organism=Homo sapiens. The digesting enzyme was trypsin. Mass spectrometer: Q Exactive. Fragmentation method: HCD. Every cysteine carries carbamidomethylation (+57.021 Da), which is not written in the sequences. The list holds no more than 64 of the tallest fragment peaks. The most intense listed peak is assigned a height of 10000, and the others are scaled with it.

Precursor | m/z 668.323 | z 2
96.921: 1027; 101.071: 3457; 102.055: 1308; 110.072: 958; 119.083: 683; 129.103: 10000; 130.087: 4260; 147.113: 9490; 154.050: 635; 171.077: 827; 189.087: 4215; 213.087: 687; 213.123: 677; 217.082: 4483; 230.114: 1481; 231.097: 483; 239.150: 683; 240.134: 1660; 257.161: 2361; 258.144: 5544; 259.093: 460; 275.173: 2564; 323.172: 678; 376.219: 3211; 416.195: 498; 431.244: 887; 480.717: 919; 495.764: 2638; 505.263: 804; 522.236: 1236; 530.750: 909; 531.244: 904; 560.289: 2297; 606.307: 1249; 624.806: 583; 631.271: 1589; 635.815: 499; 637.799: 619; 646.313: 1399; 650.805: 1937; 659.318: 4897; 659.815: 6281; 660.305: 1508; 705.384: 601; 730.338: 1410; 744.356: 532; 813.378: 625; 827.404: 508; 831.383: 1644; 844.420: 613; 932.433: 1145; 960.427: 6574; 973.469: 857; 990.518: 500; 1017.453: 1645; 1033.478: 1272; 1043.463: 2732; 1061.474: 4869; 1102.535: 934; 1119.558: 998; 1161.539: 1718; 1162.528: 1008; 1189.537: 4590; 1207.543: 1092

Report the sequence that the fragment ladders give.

Given a precursor m/z of 668.323 and a charge of 2+, the neutral mass equals 1334.631 Da.

With water plus a proton (19.018) as the starting point, the y ladder from the C-terminus reads:
y1 147.113: +128.095 = K
y2 275.173: +128.060 = Q
y3 376.219: +101.046 = T
y4 505.263: +129.044 = E
y5 606.307: +101.044 = T
y6 705.384: +99.077 = V
y8 990.518: +285.134 = a gap consistent with E + R, or V + W
y9 1119.558: +129.040 = E
Delta mass, final y ion to intact peptide (MH+): 216.08 = a gap consistent with D + T, or E + S

b series, read from the N-terminus, starting from a proton (1.007):
b2 217.082: +216.075 = a gap consistent with D + T, or E + S
b(n) 631.271: +414.189 = a gap (residues unknown)
b(n) 730.338: +99.067 = V
b(n) 831.383: +101.045 = T
b(n) 960.427: +129.044 = E
b(n) 1061.474: +101.047 = T
b(n) 1189.537: +128.063 = Q
MH+ - H2O - last b ion: 128.09 = K

Reading, N- to C-terminus: [216.075 Da]E[285.134 Da]VTETQK (unresolved stretches are given as masses).

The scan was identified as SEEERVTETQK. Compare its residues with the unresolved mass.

216.075 = SE (calculated 216.075)
285.134 = ER (calculated 285.144)
The whole peptide comes to 1334.631 Da, against 1334.631 measured.

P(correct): 0.99
Marked peaks: y1 = 147.113, y2 = 275.173, y3 = 376.219, y4 = 505.263, y5 = 606.307, y6 = 705.384, y7²⁺ = 431.244, y8 = 990.518, y8²⁺ = 495.764, y9 = 1119.558, y9²⁺ = 560.289, y10²⁺ = 624.806, b2 = 217.082, b5 = 631.271, b6 = 730.338, b7 = 831.383, b7²⁺ = 416.195, b8 = 960.427, b8²⁺ = 480.717, b9 = 1061.474, b9²⁺ = 531.244, b10 = 1189.537, y1-H2O = 129.103, y1-NH3 = 130.087, y2-H2O = 257.161, y2-NH3 = 258.144, y9-NH3 = 1102.535, b7-H2O = 813.378, b9-H2O = 1043.463, b9-H2O²⁺ = 522.236, a2 = 189.087, a8 = 932.433, a9 = 1033.478, a10 = 1161.539, precursor-H2O²⁺ = 659.318, precursor-NH3²⁺ = 659.815, int. TE-H2O = 213.087, int. TQ = 230.114, int. TE = 231.097, int. EE = 259.093, imm. Q = 101.071, imm. E = 102.055